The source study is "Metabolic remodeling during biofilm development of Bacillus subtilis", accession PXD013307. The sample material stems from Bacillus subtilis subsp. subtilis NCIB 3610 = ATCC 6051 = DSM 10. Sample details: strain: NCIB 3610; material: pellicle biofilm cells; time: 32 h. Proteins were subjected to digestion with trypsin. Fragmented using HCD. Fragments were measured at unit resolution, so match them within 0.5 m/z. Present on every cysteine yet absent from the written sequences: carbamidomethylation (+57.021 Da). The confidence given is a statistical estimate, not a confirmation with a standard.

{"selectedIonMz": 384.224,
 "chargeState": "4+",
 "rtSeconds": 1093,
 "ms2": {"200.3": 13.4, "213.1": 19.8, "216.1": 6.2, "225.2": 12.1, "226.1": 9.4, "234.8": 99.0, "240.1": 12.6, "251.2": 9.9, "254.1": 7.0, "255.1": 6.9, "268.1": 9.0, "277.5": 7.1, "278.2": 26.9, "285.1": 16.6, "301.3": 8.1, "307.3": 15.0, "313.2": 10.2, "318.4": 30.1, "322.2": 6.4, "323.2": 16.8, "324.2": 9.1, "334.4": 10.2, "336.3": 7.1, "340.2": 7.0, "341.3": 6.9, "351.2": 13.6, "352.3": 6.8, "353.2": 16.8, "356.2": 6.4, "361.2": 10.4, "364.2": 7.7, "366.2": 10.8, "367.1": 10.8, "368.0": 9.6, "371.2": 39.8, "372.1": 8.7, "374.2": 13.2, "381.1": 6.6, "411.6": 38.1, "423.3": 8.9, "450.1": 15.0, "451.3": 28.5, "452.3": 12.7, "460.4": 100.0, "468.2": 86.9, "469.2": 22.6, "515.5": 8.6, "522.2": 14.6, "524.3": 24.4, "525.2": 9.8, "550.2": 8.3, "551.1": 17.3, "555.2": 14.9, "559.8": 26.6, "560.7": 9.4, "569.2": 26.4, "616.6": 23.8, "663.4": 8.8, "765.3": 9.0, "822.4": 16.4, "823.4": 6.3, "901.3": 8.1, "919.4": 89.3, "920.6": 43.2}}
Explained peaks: 371.2 y3, 468.2 y4, 234.8 y4^2, 569.2 y5, 285.1 b3, 216.1 y2-H2O, 353.2 y3-H2O, 268.1 b3-NH3, 381.1 b4-NH3, 372.1 y3+i
Plausible peptides:
* GQVLAKPGTITPHSK (0.99)
Modifications: none | Calculated monoisotopic mass: 1532.8675 Da | Explained intensity: 26% | Bond coverage: 4 of 14 | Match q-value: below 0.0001 | Species: Bacillus subtilis | Stretches of unproven order: G1-V3, L4-I10, H13-K15